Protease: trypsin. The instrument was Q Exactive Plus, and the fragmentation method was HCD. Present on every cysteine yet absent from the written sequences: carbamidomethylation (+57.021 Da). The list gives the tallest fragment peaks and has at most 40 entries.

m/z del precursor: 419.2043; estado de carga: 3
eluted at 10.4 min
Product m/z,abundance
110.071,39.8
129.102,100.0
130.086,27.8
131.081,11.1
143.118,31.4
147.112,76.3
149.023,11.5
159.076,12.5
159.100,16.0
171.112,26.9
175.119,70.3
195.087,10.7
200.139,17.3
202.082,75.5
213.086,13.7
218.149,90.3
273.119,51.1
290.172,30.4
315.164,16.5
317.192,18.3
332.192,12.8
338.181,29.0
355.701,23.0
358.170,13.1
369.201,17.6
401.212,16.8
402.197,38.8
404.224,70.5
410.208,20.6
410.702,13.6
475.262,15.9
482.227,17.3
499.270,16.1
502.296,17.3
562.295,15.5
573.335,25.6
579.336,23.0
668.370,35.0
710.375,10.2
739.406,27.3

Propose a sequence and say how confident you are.
VSHGTPDSASAAR
Confidence: 0.99

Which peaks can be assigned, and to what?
{"110.071": "imm H", "159.100": "y3++", "175.119": "y1", "317.192": "y3", "404.224": "y4", "475.262": "y5", "562.295": "y6"}